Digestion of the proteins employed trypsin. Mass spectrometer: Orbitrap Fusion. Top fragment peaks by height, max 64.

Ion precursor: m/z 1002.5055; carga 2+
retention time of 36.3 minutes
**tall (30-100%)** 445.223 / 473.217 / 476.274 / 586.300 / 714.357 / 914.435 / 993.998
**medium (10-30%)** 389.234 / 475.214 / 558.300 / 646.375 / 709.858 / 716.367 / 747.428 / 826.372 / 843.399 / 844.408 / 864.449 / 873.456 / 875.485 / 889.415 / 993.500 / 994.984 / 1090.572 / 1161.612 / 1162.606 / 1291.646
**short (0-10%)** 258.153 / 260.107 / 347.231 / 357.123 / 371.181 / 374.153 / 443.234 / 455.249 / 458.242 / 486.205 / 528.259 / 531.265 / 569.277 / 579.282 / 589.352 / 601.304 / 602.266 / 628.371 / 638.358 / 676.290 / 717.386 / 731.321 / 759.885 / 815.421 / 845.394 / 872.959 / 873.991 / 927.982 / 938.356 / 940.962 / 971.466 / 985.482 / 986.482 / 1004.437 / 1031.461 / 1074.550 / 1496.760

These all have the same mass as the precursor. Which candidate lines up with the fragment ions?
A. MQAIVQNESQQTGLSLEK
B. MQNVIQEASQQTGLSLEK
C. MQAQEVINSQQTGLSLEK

B, sequence MQNVIQEASQQTGLSLEK. In terms of matched b and y ions, the counts are 10 for A, 17 for B and 10 for C.

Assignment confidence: secure, 99%
Peak labels: 260.107 = b2, 357.123 = b3-NH3, 374.153 = b3, 389.234 = y3, 445.223 = a4, 473.217 = b4, 476.274 = y4, 569.277 = b5-NH3, 586.300 = b5, 589.352 = y5, 628.371 = y6-H2O, 646.375 = y6, 709.858 = y13++, 714.357 = b6, 747.428 = y7, 826.372 = b7-NH3, 843.399 = b7, 864.449 = y16-NH3++, 872.959 = y16++, 875.485 = y8, 914.435 = b8, 927.982 = y17-H2O++, 993.500 = precursor-H2O++, 993.998 = precursor-NH3++, 1090.572 = y10, 1161.612 = y11, 1162.606 = y11 13C